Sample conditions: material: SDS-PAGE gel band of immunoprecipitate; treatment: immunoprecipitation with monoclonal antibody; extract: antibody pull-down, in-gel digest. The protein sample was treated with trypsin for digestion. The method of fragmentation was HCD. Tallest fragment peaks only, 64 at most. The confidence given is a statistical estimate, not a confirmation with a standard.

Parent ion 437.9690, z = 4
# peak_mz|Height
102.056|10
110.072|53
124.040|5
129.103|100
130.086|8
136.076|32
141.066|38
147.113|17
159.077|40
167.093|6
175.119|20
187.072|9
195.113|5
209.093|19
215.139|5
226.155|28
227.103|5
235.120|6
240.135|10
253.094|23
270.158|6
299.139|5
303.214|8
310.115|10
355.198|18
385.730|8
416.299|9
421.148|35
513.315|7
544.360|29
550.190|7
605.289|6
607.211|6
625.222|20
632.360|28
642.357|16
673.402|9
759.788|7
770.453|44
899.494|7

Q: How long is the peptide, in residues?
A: The peptide is 15 residues long.

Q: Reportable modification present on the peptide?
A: No, nothing to report.

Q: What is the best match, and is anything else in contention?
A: GEEGHDPKEPEQLRK
Certainty: very high, 99%
Not ruled out: none close

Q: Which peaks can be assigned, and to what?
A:
- imm. E, 102.056
- imm. H, 110.072
- y1-H2O, 129.103
- y1-NH3, 130.086
- y1, 147.113
- a2, 159.077
- b2, 187.072
- y2, 303.214
- internal GHD, 310.115
- internal PKE, 355.198
- y6(2+), 385.730
- y3, 416.299
- y4, 544.360
- b6-H2O, 607.211
- b6, 625.222
- y5, 673.402
- y6, 770.453
- y7, 899.494

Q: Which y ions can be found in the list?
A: y1, y2, y3, y4, y5, y6 and y7.

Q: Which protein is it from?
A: Heterogeneous nuclear ribonucleoprotein A3 (HNRNPA3, P51991, Homo sapiens), residues 22 to 36.

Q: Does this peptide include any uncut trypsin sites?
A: It contains 2, located after K8 and R14.